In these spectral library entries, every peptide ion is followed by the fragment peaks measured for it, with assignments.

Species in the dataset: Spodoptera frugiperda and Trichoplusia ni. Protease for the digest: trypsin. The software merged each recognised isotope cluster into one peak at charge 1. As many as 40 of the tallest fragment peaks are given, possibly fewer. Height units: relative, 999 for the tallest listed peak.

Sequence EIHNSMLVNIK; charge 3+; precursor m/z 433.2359
127.087 88
129.102 56 y(1)-H2O
136.075 48
144.112 61
147.113 102 y(1)
169.133 72
171.149 119
175.119 86
197.128 72
200.139 51
214.118 170
240.171 277
257.197 153
259.622 69
260.198 125 y(2)
281.640 70
310.147 61
327.203 167 int. LVN
345.014 54
357.213 78 y(3)-NH3
362.026 55
362.181 119 b(3)-H2O
363.025 118
374.239 237 y(3)
380.192 62 b(3)
385.256 105
439.230 48
473.308 388 y(4)
476.227 123 b(4)-H2O
494.235 48 b(4)
545.246 230
563.258 521 b(5)-H2O
581.270 139 b(5)
581.375 999
586.392 375 y(5)
636.311 87
668.299 265
676.286 65
694.298 100 b(6)-H2O
767.368 80
Reliability: very high

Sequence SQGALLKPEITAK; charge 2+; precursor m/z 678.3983
129.102 239 y(1)-H2O
130.086 56 y(1)-NH3
147.113 224 y(1)
178.238 51
181.060 108
199.071 46 b(2)-NH3
216.098 381 b(2)
218.150 191 y(2)
242.150 127 int. GAL
257.126 42 int. QGA
273.119 340 b(3)
275.171 43
281.502 41
316.160 52 a(4)
319.200 149 y(3)
326.146 36 b(4)-H2O
327.132 60 b(4)-NH3
340.186 40 int. PEI
344.156 285 b(4)
355.236 49 int. GALL
412.222 44
429.247 67 a(5)
432.283 131 y(4)
439.231 45 b(5)-H2O
457.241 128 b(5)
494.260 38
512.268 40 int. PEITA
542.337 52 y(10)(2+)
640.363 69 y(6)-H2O
651.874 52
658.378 962 y(6)
661.351 47
690.939 33
698.417 40 b(7)
786.476 568 y(7)
899.553 633 y(8)
1012.642 417 y(9)
1037.604 43 b(10)
1083.691 41 y(10)
1140.701 999 y(11)
Reliability: very high